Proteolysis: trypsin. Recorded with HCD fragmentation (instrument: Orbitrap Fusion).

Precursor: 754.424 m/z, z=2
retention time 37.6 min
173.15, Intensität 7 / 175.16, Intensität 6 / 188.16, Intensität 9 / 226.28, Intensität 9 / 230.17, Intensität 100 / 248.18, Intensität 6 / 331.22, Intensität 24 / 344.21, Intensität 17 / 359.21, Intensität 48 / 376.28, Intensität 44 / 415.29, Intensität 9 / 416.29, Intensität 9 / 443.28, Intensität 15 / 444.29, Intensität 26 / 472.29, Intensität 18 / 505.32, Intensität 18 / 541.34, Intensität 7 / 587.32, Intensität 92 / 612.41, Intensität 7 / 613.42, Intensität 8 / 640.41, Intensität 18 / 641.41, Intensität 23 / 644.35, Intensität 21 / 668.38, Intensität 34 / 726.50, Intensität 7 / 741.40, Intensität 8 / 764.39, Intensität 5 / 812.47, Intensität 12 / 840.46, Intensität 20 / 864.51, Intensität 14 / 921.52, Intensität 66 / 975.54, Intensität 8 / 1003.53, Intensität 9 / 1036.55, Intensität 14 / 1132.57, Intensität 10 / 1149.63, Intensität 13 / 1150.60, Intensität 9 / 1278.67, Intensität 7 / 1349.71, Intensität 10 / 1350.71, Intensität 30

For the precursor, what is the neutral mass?
From (m/z − 1.00728) × 2 we get 1506.833 Da.

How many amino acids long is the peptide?
Number of residues: 9.

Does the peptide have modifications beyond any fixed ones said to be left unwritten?
Yes. To be listed: a TMT 6/10/11-plex tag on the N-terminus and a TMT 6/10/11-plex tag on K9.

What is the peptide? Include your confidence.
[TMT6plex]-ELDGPVYEK[TMT6plex]
Certainty: secure, 99%

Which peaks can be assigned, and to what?
* 230.17 = whole tag
* 587.32 = b3
* 921.52 = y6
* 359.21 = b1
* 376.28 = y1
* 668.38 = y3
* 331.22 = a1
* 644.35 = b4
* 840.46 = b6
* 505.32 = y2
* 472.29 = b2
* 864.51 = y5
* 1036.55 = y7
* 1149.63 = y8
* 812.47 = a6
* 1132.57 = b8
* 1003.53 = b7
* 741.40 = b5